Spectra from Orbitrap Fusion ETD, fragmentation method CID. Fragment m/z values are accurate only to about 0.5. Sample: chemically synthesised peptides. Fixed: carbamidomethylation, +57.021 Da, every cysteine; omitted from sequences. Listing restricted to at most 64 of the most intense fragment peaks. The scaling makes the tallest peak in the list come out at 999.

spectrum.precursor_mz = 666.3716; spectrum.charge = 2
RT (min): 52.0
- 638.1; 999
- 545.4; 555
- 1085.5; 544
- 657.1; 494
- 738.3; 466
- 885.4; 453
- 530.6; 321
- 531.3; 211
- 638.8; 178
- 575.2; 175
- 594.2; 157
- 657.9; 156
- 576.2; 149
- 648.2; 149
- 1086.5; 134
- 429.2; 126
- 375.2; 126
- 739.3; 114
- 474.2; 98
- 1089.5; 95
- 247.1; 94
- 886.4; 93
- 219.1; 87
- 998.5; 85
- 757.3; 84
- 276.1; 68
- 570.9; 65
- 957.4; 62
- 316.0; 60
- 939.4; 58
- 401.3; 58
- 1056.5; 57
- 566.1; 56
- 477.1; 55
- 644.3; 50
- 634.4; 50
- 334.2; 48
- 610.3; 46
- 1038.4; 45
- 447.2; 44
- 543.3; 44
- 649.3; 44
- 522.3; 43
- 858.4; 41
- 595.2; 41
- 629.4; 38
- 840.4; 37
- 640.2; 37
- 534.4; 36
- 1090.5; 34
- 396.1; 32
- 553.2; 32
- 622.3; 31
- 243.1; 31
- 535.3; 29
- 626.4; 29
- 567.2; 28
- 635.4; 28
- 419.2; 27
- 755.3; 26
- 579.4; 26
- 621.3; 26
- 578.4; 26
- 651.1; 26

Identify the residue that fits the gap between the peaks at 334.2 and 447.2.
The match is leucine or isoleucine (L/I): gap 113.0, residue mass 113.1.

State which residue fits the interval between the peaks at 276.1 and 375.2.
Peak-to-peak difference 99.1; matches valine (V), residue mass 99.1.

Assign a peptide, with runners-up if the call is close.
- FVSLFYTVVTR 99%

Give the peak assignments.
mz,ion
219.1,a2
247.1,b2
276.1,y2
316.0,b3-H2O
334.2,b3
375.2,y3
419.2,a4
429.2,b4-H2O
447.2,b4
474.2,y4
543.3,y9++
575.2,y5
594.2,b5
595.2,b5 13C
657.1,parent-H2O++
738.3,y6
757.3,b6
840.4,b7-H2O
858.4,b7
885.4,y7
886.4,y7 13C
939.4,b8-H2O
957.4,b8
998.5,y8
1038.4,b9-H2O
1056.5,b9
1085.5,y9
1086.5,y9 13C

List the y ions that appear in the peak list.
y2, y3, y4, y5, y6, y7, y8 and y9.